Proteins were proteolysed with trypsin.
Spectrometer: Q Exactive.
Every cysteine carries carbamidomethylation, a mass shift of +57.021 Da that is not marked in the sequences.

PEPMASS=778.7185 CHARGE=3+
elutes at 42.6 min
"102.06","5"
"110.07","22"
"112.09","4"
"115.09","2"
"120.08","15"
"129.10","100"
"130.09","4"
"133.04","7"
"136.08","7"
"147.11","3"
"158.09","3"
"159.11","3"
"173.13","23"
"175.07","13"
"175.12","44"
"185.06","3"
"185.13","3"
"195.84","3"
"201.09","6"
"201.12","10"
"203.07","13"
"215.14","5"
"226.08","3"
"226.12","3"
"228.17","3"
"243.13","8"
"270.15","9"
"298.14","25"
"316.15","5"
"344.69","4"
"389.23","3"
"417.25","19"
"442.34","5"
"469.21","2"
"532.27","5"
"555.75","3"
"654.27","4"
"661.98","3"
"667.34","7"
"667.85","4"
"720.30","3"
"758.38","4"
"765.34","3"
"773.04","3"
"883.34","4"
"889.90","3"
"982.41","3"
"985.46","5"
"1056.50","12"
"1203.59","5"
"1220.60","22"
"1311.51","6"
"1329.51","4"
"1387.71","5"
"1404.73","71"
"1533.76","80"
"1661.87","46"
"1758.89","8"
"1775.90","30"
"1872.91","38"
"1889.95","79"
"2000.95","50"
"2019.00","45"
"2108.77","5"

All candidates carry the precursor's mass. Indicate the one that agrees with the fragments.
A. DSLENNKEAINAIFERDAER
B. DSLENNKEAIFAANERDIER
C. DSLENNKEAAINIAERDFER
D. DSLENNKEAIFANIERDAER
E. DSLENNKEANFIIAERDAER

Option B.

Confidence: 99%
Peak labels:
102.06: imm. E
112.09: imm. R-NH3
120.08: imm. F
158.09: y1-NH3
173.13: int. SL-CO
175.07: a2
175.12: y1
185.06: b2-H2O
185.13: int. AI
201.09: int. EA
201.12: int. SL
203.07: b2
215.14: int. LE-CO
243.13: int. LE
298.14: b3-H2O
316.15: b3
344.69: y5^2+
417.25: y3
532.27: y4
667.34: y11^2+
758.38: y13-H2O^2+
773.04: prec-NH3^3+
985.46: y8-NH3
1056.50: y9-NH3
1203.59: y10-NH3
1220.60: y10
1387.71: y12-NH3
1404.73: y12
1533.76: y13
1661.87: y14
1758.89: y15-NH3
1775.90: y15
1872.91: y16-NH3
1889.95: y16
2000.95: y17-H2O
2019.00: y17